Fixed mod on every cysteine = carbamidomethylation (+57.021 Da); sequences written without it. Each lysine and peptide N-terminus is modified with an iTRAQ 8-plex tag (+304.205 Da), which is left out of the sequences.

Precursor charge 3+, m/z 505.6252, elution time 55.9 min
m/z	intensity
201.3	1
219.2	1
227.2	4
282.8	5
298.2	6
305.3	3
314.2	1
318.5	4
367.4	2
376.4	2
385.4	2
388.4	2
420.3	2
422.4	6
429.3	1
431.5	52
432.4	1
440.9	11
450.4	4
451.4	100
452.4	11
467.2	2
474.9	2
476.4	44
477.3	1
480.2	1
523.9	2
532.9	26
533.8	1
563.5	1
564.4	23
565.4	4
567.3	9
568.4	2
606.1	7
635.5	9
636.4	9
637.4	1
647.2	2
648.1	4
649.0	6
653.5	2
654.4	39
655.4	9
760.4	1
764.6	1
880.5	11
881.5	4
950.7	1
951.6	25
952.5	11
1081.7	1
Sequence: DFSPEALK (0.99)
Modifications: only the fixed ones
Theoretical neutral mass: 1513.8602 Da
Error: -4.2 ppm
Explained intensity: 86%
Cleavages seen: 7 of 7
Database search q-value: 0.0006
Source protein: Eukaryotic translation initiation factor 3 subunit H (Eif3h, Q6P9U8)
Location: 181-188
Peak identities:
451.4	y1+
431.5	y5++
476.4	b6++
654.4	b3+
532.9	b7++
951.6	b6+
564.4	y2+
440.9	b5++
880.5	b5+
952.5	b6+ M+1
452.4	y1+ M+1
635.5	y3+
567.3	b2+
655.4	b3+ M+1
422.4	y5-H2O++
282.8	y2++
318.5	y3++
565.4	y2+ M+1
881.5	b5+ M+1
420.3	b1+
467.2	b6-H2O++
367.4	b4-H2O++
474.9	y6++
568.4	b2+ M+1
764.6	y4+

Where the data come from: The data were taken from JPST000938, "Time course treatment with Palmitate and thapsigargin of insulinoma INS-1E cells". This sample is of Rattus rattus origin. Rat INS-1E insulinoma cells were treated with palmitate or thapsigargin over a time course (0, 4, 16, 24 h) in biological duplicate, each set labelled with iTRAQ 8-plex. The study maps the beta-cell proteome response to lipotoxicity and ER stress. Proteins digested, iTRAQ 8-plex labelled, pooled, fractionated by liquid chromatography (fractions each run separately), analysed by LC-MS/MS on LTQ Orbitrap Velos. Experimental condition: material: INS-1E insulinoma cells; strain: INS-1E. The digest was prepared with trypsin. Peptides were fragmented with CID and the spectra were recorded on LTQ Orbitrap Velos. Low-resolution MS/MS; allow 0.5 m/z on fragment masses.